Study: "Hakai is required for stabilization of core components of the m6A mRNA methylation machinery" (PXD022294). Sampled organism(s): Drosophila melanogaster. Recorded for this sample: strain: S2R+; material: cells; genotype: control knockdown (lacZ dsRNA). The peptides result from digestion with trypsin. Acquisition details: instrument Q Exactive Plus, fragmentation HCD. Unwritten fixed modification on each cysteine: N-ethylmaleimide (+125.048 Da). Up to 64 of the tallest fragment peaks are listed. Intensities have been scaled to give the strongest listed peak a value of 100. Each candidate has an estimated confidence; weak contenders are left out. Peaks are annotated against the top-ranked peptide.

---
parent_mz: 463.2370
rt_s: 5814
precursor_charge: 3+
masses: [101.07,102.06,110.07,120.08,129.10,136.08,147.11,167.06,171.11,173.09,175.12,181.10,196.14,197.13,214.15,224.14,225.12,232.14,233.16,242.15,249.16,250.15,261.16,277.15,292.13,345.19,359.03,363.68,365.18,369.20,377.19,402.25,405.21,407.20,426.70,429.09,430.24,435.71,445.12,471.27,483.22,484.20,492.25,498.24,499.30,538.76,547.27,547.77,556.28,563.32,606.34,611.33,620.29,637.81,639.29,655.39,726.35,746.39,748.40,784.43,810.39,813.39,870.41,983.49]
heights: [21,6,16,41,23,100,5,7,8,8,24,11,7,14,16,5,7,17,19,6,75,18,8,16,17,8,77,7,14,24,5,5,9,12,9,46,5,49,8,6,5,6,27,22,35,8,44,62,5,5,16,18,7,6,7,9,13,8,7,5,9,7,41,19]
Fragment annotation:
y(1)	175.12
y(2)	232.14
y(3)	369.20
y(4)	498.24
y(5)	611.33
y(6)	726.35
y(6)(2+)	363.68
y(7)	813.39
y(7)(2+)	407.20
y(8)	870.41
y(8)(2+)	435.71
y(9)	983.49
y(9)(2+)	492.25
y(10)(2+)	556.28
y(11)(2+)	637.81
b(2)	277.15
b(3)	405.21
y(8)-18(2+)	426.70
y(10)-18(2+)	547.27
y(10)-17(2+)	547.77
a(2)	249.16
int. LG	171.11
int. QL-28	214.15
int. QL	242.15
int. YQ	292.13
immonium Q	101.07
immonium E	102.06
immonium H	110.07
immonium Y	136.08
Proposed peptide: LYQLGSDLEHGR (prob. 99%)
Theoretical neutral mass: 1386.6892 Da
Error: -0.0 ppm
Intensity explained: 59%
Backbone bonds with an ion: 11 of 11
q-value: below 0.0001
From protein: Probable ubiquitin carboxyl-terminal hydrolase FAF (faf, P55824)
Residues: 1117-1128
Protein's organism: Drosophila melanogaster
Observed mass: 1386.689 Da
Order not shown by the fragments: none